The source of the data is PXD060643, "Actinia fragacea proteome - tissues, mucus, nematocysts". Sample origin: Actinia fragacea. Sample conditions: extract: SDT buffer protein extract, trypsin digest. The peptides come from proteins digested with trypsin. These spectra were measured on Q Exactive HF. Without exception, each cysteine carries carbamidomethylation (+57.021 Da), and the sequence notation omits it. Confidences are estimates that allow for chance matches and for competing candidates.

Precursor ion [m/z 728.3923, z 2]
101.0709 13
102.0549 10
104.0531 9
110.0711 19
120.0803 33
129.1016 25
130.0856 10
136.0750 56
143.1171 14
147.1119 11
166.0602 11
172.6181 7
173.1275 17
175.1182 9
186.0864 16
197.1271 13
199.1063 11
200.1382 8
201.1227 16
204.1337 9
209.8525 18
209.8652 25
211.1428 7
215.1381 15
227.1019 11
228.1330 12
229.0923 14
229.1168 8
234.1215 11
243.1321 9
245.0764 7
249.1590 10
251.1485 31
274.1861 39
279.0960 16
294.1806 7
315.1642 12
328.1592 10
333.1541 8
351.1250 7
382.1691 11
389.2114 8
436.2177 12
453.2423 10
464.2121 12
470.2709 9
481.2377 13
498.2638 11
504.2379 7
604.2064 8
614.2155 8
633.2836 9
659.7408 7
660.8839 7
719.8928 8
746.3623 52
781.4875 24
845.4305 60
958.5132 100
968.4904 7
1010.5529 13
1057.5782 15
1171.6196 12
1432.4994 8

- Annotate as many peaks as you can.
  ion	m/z
imm(E)	102.0549
a2	143.1171
y1	175.1182
y2	274.1861
internal-NNV	328.1592
b4-NH3	382.1691
y3	389.2114
a5	470.2709
b5-NH3	481.2377
b5	498.2638
y4	504.2379
y5	633.2836
y6	746.3623
y7	845.4305
y8	958.5132
y9	1057.5782
y10	1171.6196

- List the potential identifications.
  1) GLNNVLVLEDDVR - 99%

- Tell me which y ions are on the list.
  y1, y2, y3, y4, y5, y6, y7, y8, y9 and y10.